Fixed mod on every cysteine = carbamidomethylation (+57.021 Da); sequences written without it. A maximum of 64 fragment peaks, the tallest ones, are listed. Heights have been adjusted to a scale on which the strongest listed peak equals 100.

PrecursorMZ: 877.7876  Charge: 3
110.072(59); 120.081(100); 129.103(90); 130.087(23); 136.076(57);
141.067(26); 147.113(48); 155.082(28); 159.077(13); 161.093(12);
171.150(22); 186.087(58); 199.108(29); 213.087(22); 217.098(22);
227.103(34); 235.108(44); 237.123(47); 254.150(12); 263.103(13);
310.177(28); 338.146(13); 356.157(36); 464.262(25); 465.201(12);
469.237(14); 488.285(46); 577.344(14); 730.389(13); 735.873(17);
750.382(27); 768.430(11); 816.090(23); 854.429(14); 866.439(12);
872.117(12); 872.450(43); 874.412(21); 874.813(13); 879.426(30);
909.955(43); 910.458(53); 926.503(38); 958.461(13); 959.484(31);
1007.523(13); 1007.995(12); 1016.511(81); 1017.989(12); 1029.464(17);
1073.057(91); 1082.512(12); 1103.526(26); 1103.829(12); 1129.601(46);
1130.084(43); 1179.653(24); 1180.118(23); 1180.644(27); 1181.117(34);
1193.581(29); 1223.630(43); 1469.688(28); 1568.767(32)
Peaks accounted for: 147.11 -> y1, 488.29 -> y4, 750.38 -> y6, 879.43 -> y7, 1007.52 -> y8, 1193.58 -> y10, 1469.69 -> y12, 1568.77 -> y13, 909.96 -> y15++, 959.48 -> y16++, 1016.51 -> y17++, 1073.06 -> y18++, 1129.60 -> y19++, 1180.12 -> y20++, 1223.63 -> y21++, 816.09 -> y21+++, 186.09 -> b2, 129.10 -> y1-H2O, 130.09 -> y1-NH3, 1008.00 -> y17-NH3++, 356.16 -> b4-H2O, 469.24 -> b5-H2O, 872.12 -> precursor-NH3+++, 235.11 -> internal FD-CO, 263.10 -> internal FD, 464.26 -> internal LNVH, 110.07 -> immonium H, 120.08 -> immonium F, 910.46 -> y15++ M+1
Rank 1: ANSTLLNVHIVFEGEKEFDQNVK, 99%
Mods: none | Chemical formula: C117H183N31O38 | Theoretical neutral mass: 2630.3340 Da | Source protein: Cysteine and histidine-rich domain-containing protein 1 (CHORDC1, Q9UHD1) | Organism: Homo sapiens | Order not shown by the fragments: A1-N2, H9-I10, F12-E13, G14-E15, F18-D19, Q20-V22

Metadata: The origin of the sample is Homo sapiens. For these spectra the fragmentation method was HCD.